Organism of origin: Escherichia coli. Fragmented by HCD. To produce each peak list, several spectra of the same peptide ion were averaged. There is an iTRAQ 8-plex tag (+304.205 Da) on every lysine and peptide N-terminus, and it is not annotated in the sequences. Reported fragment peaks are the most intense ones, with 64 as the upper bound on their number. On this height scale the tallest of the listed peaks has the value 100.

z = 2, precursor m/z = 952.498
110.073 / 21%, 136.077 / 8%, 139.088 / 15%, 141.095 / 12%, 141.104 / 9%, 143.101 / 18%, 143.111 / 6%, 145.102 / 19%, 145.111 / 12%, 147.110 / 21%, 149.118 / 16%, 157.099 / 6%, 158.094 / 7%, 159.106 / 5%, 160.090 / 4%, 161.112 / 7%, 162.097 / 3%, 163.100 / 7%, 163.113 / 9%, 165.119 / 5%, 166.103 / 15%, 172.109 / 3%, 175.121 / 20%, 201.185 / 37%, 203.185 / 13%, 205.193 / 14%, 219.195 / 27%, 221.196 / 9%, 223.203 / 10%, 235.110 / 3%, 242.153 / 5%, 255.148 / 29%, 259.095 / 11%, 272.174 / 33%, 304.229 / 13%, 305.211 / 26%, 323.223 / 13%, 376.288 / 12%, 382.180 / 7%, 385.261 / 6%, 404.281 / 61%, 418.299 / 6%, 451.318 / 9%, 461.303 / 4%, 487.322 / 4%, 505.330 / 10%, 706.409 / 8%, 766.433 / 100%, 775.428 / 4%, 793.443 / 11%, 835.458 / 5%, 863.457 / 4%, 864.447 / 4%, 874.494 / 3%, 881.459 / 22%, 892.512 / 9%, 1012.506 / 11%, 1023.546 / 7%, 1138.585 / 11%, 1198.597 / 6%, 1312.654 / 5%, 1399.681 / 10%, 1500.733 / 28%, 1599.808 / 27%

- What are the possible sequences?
  VTSNSVMN[+0.9840]SFFIPR (99%)

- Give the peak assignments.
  [(158.094, "y1-17"), (175.121, "y1"), (235.110, "int SF"), (255.148, "y2-17"), (272.174, "y2"), (305.211, "intact tag"), (376.288, "a1"), (382.180, "int SFF"), (385.261, "y3"), (404.281, "b1"), (487.322, "b2-18"), (505.330, "b2"), (706.409, "b4"), (766.433, "y6"), (775.428, "b5-18"), (793.443, "b5"), (863.457, "y7-18"), (874.494, "b6-18"), (881.459, "y7"), (892.512, "b6"), (1012.506, "y8"), (1023.546, "b7"), (1138.585, "b8"), (1198.597, "y10"), (1312.654, "y11"), (1399.681, "y12"), (1500.733, "y13")]

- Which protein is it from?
  Cytochrome bo(3) ubiquinol oxidase subunit 2 (cyoA, P0ABJ1), residues 165 to 178.

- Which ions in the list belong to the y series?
  y1, y2, y3, y6, y7, y8, y10, y11, y12 and y13.